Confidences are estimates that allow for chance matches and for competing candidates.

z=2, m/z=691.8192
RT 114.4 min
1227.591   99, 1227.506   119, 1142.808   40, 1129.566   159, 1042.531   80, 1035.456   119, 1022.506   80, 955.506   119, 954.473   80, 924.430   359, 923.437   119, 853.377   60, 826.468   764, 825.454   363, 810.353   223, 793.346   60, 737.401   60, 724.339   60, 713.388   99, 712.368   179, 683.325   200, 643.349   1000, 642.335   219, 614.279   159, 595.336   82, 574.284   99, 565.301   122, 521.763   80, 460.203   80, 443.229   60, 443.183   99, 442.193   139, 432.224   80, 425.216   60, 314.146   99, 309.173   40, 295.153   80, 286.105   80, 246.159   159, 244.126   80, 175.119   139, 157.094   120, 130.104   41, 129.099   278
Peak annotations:
| m/z | ion |
|---|---|
| 175.119 | y1 +R |
| 246.159 | y2 +A |
| 643.349 | y6 |
| 810.353 | y7 +S[Phospho] |
| 923.437 | y8 +L |
| 157.094 | b2 +GV |
| 244.126 | b3 +S |
| 460.203 | b5 +SE |
| 712.368 | y7-H3PO4 |
| 825.454 | y8-H3PO4 |
| 1035.456 | y9-NH3 |
| 442.193 | b5-H2O |
Potential peptides:
1) GVSSELS[Phospho]PNSVAR, 0.99
Chemical formula: C53H92N17O24P
Precursor mass error: -0.0 ppm
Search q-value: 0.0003
Neutral mass: 1381.624 Da

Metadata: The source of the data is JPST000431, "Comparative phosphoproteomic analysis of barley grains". Sample details: organism: Hordeum vulgare; material: seed embryo; extract: phosphopeptide enrichment (HAMMOC). The digesting enzyme was trypsin. Spectra were acquired on TripleTOF 5600.